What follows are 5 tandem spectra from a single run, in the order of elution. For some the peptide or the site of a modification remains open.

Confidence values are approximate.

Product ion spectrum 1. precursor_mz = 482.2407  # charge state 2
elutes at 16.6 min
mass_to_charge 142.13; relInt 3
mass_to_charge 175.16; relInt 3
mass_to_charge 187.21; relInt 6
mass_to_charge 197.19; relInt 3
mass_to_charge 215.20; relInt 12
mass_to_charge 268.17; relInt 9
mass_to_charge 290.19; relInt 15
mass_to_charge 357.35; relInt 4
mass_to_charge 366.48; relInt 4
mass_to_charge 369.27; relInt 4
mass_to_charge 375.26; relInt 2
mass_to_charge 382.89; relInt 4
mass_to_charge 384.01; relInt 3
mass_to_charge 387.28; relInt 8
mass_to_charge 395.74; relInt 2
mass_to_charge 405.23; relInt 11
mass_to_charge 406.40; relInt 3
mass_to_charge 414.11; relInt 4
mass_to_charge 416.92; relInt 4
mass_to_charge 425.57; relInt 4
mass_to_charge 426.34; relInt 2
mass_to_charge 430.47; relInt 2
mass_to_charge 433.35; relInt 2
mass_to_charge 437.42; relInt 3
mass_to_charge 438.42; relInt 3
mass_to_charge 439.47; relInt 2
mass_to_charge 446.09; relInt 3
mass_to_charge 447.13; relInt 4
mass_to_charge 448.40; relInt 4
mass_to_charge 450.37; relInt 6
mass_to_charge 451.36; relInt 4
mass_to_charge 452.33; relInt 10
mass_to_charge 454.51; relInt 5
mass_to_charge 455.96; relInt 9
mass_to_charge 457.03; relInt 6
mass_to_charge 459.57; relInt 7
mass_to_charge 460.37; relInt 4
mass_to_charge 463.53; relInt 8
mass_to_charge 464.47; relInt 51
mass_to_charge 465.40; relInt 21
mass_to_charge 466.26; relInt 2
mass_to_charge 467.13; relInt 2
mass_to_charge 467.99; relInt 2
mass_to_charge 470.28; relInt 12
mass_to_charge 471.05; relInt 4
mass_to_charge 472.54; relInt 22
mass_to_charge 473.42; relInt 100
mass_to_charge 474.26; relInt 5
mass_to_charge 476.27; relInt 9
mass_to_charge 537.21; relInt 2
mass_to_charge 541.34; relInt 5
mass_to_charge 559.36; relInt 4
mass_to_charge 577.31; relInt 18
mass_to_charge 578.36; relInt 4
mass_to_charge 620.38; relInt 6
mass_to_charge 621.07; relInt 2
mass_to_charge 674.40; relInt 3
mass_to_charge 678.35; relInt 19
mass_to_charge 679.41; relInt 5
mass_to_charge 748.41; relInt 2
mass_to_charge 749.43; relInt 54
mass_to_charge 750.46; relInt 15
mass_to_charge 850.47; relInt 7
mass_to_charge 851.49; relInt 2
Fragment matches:
175.16  y1 +R
290.19  y2 +D
405.23  y3 +N[Deamidated]
476.27  y4 +A
577.31  y5 +T
678.35  y6 +T
749.43  y7 +A
850.47  y8 +T
215.20  b2 +IT
674.40  b7
197.19  b2-H2O
268.17  b3-H2O
369.27  b4-H2O
470.28  b5-H2O
541.34  b6-H2O
187.21  a2
473.42  precursor-H2O^2+
406.40  y3 iso1
578.36  y5 iso1
679.41  y6 iso1
750.46  y7 iso1
851.49  y8 iso1
Interpretation: ITATTAN[Deamidated]DR
Chance of being right: 99%
PTMs: deamidation on N7
Molecular formula: C38H66N12O17
Theoretical neutral mass: 962.4669 Da
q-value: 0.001

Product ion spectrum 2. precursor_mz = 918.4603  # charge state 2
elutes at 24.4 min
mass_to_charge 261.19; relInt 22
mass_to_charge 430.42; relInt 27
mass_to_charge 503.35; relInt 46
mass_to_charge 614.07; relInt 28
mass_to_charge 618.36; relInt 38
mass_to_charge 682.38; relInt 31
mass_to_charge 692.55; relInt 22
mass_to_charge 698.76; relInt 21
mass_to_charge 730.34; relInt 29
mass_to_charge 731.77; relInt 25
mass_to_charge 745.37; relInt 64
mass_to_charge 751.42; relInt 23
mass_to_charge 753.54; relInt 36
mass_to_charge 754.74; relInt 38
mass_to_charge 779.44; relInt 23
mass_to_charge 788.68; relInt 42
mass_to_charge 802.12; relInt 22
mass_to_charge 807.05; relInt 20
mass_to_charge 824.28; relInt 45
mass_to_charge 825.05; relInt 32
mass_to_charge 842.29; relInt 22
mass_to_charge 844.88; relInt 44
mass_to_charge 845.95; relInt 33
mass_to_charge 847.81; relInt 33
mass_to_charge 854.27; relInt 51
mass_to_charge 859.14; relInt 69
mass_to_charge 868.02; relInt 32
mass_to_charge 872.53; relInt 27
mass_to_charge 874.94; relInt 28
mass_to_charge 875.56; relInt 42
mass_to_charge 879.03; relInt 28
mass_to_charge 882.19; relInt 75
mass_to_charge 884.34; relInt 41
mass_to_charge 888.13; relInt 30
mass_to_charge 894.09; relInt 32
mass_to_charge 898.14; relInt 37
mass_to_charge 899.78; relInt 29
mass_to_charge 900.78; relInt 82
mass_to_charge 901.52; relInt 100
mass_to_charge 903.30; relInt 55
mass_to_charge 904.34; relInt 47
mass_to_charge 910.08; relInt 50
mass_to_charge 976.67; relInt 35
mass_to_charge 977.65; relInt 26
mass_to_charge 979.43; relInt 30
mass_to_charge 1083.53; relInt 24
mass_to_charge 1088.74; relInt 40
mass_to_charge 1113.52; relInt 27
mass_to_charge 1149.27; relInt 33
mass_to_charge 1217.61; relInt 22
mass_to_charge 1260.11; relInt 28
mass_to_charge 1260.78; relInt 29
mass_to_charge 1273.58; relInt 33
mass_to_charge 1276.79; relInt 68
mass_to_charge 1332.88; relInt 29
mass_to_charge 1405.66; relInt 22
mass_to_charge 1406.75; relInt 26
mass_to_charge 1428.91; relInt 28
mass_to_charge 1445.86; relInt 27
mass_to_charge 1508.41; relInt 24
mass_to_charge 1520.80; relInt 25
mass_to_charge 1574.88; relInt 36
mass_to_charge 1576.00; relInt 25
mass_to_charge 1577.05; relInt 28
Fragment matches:
261.19  y2 +NK
503.35  y4 +LE
618.36  y5 +D
875.56  y7 +KE
976.67  y8 +T
1276.79  y11 +GNE
1405.66  y12 +E
824.28  y14^2+ +KL
430.42  b4
1088.74  b10
1217.61  b11 +E
1332.88  b12 +D
1445.86  b13 +L
1574.88  b14 +E
1428.91  b13-NH3
730.34  b7 or y6-NH3
977.65  y8 iso1
1576.00  b14 iso1
Interpretation: TSKLEGNETKEDLENK picked at isotope +1
Chance of being right: 99%
PTMs: none
Molecular formula: C75H127N21O32
Theoretical neutral mass: 1833.8956 Da
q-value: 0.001

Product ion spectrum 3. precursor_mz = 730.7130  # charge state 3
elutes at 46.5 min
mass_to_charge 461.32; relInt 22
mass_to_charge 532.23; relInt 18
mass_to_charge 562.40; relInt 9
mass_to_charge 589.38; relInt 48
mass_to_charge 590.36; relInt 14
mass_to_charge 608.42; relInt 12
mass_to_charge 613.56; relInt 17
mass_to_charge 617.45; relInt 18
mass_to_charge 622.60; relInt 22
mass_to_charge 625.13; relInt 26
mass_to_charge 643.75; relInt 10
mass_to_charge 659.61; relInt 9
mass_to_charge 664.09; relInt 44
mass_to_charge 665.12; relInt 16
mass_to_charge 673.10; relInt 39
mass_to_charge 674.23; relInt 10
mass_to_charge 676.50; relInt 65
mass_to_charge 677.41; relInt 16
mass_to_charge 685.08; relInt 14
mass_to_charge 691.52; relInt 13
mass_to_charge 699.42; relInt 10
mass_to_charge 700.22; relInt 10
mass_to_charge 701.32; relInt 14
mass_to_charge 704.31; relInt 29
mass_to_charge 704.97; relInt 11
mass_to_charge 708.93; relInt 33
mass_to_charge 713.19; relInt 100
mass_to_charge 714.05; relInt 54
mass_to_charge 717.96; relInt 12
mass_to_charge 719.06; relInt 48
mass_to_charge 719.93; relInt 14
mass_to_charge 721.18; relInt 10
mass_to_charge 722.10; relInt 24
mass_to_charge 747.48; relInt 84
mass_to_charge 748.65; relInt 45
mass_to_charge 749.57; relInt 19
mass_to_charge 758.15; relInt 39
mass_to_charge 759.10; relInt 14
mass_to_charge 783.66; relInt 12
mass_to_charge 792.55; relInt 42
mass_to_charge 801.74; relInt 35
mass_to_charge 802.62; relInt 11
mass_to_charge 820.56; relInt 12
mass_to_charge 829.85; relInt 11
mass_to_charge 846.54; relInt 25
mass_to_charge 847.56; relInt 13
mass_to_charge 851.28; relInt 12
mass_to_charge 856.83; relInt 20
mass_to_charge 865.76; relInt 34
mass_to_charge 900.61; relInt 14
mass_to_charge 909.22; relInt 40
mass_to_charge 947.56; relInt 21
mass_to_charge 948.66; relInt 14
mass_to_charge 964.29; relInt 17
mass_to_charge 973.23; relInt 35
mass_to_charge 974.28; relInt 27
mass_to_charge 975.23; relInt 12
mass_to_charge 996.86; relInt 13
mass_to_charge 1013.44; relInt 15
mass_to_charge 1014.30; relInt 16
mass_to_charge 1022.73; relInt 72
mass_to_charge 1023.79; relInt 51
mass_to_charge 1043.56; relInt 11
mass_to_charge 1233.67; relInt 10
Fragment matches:
461.32  y4
532.23  y5 +A
589.38  y6 +G
676.50  y7 +S
747.48  y8 +A
846.54  y9 +V
947.56  y10 +T
659.61  y14^2+
1043.56  b10
622.60  b12^2+ +SL
673.10  b13^2+ +T
758.15  b15^2+ +VA
801.74  b16^2+ +S
865.76  b18^2+ +GA
909.22  b19^2+ +S
973.23  b20^2+ +Q
1022.73  b21^2+ +V
613.56  b12-H2O^2+
664.09  b13-H2O^2+
792.55  b16-H2O^2+
590.36  y6 iso1
677.41  y7 iso1
748.65  y8 iso1
847.56  y9 iso1
948.66  y10 iso1
Interpretation: IEN[Deamidated]NSKGEIGSLTVASGASQVK
Chance of being right: 45%
Alternative assignments: IENN[Deamidated]SKGEIGSLTVASGASQVK, 40%

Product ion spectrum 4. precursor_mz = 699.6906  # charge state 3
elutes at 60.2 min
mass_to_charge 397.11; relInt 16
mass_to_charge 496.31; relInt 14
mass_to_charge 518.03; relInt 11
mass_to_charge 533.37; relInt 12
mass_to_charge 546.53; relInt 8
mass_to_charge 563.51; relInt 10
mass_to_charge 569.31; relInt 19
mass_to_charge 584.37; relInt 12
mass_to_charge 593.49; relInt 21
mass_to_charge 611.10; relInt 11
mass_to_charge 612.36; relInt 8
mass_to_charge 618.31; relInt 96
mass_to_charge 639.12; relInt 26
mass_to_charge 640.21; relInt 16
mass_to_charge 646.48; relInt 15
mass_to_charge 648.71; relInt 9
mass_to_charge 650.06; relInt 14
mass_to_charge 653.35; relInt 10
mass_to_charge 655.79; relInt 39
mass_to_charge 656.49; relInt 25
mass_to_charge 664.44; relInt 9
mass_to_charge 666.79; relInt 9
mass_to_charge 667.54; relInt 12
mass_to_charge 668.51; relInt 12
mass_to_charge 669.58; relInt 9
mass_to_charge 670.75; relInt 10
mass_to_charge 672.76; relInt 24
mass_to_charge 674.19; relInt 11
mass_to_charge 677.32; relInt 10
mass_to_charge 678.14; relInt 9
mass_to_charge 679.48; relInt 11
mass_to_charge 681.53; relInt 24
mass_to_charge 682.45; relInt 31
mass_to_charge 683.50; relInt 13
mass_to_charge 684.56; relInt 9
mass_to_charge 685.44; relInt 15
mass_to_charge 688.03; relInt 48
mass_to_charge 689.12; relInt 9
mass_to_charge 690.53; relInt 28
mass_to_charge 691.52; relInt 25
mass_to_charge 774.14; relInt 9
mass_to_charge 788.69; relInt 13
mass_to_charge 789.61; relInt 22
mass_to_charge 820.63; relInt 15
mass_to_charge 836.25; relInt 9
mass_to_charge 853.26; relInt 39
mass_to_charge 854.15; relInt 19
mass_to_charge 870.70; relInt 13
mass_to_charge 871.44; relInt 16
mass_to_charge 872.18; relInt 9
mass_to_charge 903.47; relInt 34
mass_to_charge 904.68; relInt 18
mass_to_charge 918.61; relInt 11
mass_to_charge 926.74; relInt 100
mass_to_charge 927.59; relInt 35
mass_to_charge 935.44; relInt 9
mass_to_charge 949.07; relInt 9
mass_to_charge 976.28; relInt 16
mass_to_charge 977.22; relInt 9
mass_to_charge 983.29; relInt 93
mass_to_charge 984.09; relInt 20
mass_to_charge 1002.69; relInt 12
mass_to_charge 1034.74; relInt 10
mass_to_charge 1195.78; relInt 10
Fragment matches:
533.37  y5
646.48  y6 +I
836.25  b8
935.44  b9 +V
518.03  b10^2+ +V
546.53  b11^2+ +G
926.74  b19^2+
976.28  b20^2+ +V
820.63  y16^2+ or y8
Interpretation: DAGITQSYVVGGESSISEAVK
Chance of being right: 65%

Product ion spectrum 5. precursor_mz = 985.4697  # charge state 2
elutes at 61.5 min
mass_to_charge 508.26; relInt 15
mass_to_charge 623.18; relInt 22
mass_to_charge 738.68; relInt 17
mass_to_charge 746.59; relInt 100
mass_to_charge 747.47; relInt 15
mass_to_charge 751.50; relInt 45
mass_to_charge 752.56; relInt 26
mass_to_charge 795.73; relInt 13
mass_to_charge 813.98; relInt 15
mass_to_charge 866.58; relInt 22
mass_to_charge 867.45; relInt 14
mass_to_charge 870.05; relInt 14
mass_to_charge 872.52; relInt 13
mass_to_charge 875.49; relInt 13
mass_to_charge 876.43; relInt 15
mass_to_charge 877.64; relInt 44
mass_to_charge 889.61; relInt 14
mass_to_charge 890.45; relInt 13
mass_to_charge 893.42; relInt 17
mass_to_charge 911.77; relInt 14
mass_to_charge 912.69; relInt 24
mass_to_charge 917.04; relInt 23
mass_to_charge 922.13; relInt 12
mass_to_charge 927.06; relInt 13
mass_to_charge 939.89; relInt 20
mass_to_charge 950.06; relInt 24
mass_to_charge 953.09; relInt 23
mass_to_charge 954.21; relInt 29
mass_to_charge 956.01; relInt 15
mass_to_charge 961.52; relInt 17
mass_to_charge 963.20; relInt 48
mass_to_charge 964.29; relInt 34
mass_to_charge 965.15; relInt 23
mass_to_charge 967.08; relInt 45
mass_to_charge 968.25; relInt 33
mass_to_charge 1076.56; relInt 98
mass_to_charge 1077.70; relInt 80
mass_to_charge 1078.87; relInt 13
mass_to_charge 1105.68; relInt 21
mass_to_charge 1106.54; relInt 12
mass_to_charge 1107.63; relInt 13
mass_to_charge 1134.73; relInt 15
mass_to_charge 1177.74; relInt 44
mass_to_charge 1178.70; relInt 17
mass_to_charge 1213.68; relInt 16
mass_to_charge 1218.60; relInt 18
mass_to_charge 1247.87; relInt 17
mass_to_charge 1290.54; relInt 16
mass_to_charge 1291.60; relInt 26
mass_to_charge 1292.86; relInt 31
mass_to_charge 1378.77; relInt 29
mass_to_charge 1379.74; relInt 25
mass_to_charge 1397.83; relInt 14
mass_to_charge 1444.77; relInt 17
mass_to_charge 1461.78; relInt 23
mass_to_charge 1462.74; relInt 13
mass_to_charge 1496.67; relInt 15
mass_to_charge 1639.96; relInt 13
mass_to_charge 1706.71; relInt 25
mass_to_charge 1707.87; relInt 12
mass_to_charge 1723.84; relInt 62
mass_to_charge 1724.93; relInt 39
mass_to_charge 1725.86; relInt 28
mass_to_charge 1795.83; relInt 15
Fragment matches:
508.26  y4
751.50  y6 +KD
866.58  y7 +D
1076.56  y9 +PI
1177.74  y10 +T
1291.60  y11 +N
1378.77  y12 +S
746.59  y13^2+ +L
877.64  y15^2+ +FD
893.42  b8
1218.60  b11 +PID
1461.78  b13 +KD
1723.84  b15 +FD
961.52  y8-H2O
875.49  b8-H2O
876.43  b8-NH3
1444.77  b13-NH3
752.56  y6 iso1
867.45  y7 iso1
1077.70  y9 iso1
1178.70  y10 iso1
1379.74  y12 iso1
1462.74  b13 iso1
1724.93  b15 iso1
Interpretation: TNFDLSNTPIDKDFDAR picked at isotope +1
Chance of being right: 99%
PTMs: none
Molecular formula: C85H129N23O31
Theoretical neutral mass: 1967.9225 Da
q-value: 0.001

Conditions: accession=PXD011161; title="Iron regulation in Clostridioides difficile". Organism(s): Clostridioides difficile 050-P50-2011. The study examines how Clostridioides difficile adapts to iron limitation and what role the ferric uptake regulator Fur plays, using transcriptomics, proteomics and metabolomics. Wild type and a fur mutant were grown in minimal medium with low (0.2 µM) or high (15 µM) iron and harvested in exponential phase. Enzyme used for proteolysis: trypsin. Instrument: LTQ Orbitrap Elite (fragmentation by CID). Fragments were measured at unit resolution, so match them within 0.5 m/z.